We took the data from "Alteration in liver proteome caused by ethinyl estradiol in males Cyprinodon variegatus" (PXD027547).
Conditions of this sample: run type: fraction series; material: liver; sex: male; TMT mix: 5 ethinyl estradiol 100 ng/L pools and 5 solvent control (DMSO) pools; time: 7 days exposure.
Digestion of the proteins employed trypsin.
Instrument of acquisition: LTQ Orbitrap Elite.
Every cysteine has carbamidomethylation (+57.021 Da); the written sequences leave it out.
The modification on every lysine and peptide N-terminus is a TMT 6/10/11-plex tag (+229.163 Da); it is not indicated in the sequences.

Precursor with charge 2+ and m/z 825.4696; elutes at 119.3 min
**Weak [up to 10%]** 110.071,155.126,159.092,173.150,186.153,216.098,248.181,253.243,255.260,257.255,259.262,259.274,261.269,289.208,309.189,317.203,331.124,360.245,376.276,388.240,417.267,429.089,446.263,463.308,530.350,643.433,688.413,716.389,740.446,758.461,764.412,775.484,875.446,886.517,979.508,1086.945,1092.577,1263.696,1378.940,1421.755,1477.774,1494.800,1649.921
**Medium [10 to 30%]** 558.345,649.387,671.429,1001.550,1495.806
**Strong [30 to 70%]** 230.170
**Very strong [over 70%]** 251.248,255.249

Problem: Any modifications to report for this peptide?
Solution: No reportable modification.

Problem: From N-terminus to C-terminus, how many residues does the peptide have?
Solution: 11 amino acid residues.

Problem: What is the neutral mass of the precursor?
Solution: 1648.925 Da. Working: subtract the proton mass 1.00728 from the m/z, then multiply by 2.

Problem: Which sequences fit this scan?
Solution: {"SAGLLSQDWSK": 0.99}

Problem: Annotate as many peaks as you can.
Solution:
y1	376.276
y2	463.308
y3	649.387
y4	764.412
y6	979.508
b1	317.203
b2	388.240
b4	558.345
b5	671.429
b6	758.461
b7	886.517
b8	1001.550
y5-NH3	875.446
b6-H2O	740.446
a1	289.208
a2	360.245
a3	417.267
a4	530.350
a5	643.433
precursor	1649.921
internal SQD	331.124
imm W	159.092
whole tag	230.170

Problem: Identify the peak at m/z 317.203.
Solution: Identity of m/z 317.203: b1 - the first residue (S), charge 1+.

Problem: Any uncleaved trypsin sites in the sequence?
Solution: It has none.

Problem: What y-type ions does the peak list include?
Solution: y1, y2, y3, y4 and y6.

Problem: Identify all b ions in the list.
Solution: b1, b2, b4, b5, b6, b7 and b8.